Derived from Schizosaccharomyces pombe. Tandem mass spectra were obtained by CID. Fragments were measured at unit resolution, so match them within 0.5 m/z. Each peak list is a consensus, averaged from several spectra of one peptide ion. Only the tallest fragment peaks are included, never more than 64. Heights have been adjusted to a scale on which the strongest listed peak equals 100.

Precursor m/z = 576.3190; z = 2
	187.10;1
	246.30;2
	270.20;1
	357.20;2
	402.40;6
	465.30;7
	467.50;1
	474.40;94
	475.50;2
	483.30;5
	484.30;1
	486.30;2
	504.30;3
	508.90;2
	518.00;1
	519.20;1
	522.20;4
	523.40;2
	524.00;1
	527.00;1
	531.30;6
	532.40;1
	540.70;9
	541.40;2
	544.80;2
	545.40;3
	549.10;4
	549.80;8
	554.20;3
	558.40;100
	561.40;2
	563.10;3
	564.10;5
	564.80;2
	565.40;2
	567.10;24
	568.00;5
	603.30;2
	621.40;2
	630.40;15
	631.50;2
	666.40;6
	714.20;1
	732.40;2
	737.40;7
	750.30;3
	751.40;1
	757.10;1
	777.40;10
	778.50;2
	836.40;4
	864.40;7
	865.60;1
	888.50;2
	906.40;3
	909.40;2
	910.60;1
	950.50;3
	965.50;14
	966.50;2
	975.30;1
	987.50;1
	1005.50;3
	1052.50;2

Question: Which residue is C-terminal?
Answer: Lysine (K).

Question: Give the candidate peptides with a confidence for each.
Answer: {"VSTSFVEGVVK": "very high"}

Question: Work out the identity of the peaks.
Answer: 531.30 = y5, 630.40 = y6 +V, 777.40 = y7 +F, 864.40 = y8 +S, 965.50 = y9 +T, 483.30 = y9²⁺, 1052.50 = y10 +S, 522.20 = b5, 750.30 = b7 +VE, 906.40 = b9 +GV, 1005.50 = b10 +V, 474.40 = y9-H2O²⁺, 504.30 = b5-H2O, 567.10 = prec-H2O²⁺, 532.40 = y5 13C, 631.50 = y6 13C, 751.40 = b7 13C, 778.50 = y7 13C, 865.60 = y8 13C, 966.50 = y9 13C

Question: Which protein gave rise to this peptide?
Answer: Bifunctional purine biosynthetic protein ADE1 (ade1, P20772), residues 549 to 559.

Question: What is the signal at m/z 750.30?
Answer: That peak, m/z 750.30, is b7: the first 7 residues (VSTSFVE), charge 1+.

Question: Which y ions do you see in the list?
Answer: y5, y6, y7, y8, y9 and y10.